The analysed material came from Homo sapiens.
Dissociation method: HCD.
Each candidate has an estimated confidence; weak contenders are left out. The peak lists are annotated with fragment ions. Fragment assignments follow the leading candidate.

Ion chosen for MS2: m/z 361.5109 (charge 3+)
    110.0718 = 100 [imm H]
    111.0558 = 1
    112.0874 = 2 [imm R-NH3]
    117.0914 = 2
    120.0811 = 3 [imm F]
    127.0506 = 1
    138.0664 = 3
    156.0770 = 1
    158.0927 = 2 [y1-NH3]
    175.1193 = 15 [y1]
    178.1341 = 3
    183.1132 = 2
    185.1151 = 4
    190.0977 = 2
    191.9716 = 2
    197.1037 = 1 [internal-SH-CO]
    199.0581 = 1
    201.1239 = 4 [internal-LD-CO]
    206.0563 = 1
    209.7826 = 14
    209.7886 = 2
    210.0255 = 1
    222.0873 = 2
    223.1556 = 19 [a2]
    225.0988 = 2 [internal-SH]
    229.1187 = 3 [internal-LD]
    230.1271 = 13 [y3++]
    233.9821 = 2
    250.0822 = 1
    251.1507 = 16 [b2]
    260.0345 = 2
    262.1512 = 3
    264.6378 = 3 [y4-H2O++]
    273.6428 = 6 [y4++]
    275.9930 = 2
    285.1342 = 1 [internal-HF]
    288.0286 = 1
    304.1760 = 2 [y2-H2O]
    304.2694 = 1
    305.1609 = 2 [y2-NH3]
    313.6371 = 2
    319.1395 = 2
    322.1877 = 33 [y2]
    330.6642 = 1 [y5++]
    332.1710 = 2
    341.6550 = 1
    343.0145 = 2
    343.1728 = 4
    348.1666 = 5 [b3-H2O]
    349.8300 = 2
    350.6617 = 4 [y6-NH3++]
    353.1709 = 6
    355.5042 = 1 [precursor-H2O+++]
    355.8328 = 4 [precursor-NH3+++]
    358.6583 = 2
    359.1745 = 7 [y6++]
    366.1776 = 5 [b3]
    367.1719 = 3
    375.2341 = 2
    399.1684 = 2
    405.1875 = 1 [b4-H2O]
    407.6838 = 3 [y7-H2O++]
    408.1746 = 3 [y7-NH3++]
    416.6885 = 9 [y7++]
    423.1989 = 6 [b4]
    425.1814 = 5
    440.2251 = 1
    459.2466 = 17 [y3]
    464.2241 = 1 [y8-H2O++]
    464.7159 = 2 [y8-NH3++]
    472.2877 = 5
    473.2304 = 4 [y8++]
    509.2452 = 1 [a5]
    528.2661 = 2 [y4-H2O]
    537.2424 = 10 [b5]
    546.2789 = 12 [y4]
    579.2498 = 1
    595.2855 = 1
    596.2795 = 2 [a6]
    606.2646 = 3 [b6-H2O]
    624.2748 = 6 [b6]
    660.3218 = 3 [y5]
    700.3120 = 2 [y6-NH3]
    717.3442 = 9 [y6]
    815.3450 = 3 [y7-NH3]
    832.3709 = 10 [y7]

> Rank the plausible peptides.
HLDGNSHFR
Certainty: very strong, 99%

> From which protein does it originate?
Zinc finger protein 644 (ZNF644, Q9H582), residues 432 to 440.

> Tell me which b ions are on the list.
b2, b3, b4, b5 and b6.